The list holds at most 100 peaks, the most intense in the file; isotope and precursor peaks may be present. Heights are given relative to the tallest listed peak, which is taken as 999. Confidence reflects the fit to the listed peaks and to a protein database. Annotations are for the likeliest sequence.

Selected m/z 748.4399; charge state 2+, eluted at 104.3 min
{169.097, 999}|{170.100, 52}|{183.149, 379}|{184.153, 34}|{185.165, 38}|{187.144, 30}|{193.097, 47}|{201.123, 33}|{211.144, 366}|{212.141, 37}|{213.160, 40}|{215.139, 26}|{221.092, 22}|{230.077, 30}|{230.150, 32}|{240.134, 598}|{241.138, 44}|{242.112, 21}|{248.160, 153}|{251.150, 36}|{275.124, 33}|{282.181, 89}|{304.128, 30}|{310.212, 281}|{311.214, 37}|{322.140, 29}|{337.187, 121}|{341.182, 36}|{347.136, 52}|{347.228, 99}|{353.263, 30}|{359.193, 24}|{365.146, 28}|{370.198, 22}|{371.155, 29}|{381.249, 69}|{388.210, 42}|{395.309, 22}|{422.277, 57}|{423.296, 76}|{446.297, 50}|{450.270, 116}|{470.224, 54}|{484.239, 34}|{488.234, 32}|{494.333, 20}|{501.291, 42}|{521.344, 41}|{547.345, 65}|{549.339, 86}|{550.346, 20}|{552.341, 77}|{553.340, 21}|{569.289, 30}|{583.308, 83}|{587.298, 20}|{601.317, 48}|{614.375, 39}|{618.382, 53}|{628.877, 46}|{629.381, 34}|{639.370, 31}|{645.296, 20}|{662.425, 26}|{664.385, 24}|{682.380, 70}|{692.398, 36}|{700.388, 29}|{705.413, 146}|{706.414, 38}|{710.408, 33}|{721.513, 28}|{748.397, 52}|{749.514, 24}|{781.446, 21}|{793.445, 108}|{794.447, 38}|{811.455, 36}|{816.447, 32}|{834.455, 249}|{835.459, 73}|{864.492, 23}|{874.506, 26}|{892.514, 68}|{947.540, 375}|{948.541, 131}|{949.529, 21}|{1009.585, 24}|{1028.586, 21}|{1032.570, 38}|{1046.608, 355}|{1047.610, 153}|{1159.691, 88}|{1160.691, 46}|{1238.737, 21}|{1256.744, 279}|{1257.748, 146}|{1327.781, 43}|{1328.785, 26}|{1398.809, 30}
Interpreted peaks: b2 at 169.097, b3 at 240.134, int PI-CO at 183.149, y9 at 947.540, int PI at 211.144, y10 at 1046.608, int PIV at 310.212, y12 at 1256.744, y8 at 834.455, y10 isotope at 1047.610, y2 at 248.160, y7 at 705.413, y12 isotope at 1257.748, y9 isotope at 948.541, b4 at 337.187, b5 at 450.270, y3 at 347.228, int API at 282.181, y11 at 1159.691, b6 at 549.339, int PIVIE at 552.341, int PIVI at 423.296, y8 isotope at 835.459, int APIV at 381.249, y5 at 547.345, a5 at 422.277, y6 at 618.382, b2 isotope at 170.100, y4 at 446.297, y11 isotope at 1160.691, y12 2+ at 628.877, b3 isotope at 241.138, y13 at 1327.781, a6 at 521.344, int IV at 213.160, b11-H2O at 1032.570, int IV-CO at 185.165, y7 isotope at 706.414, int PIV isotope at 311.214, a3 at 212.141, y12 2+ isotope at 629.381, int PI-CO isotope at 184.153, int TV at 201.123, y2-H2O at 230.150, y8-H2O at 816.447, int PIVIES at 639.370, y14 at 1398.809, y13 isotope at 1328.785, b7 at 662.425, int SATV at 359.193, y12-H2O at 1238.737, int PIVIE isotope at 553.340, b10 at 949.529, b6 isotope at 550.346
Best hit: PAAPIVIESATVVTK
Assignment confidence: 99%
Lower-ranked matches: none
Mods: none
Formula: C68H118N16O21
Explained intensity: 80%
Cleavages seen: 13 of 14
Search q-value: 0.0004
Protein match: Peptidyl-prolyl cis-trans isomerase (ppiA, Q1LPF7)
Location: 188-202
Taxon: Cupriavidus metallidurans
Peptide ends: one end was not made by the enzyme

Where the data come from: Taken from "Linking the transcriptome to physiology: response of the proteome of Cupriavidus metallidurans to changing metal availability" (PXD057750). The sample material stems from Cupriavidus metallidurans CH34. Recorded for this sample: medium: Tris-buffered mineral salt medium with sodium gluconate. The proteins underwent trypsin digestion. The instrument was Orbitrap Exploris 480, and the fragmentation method was HCD.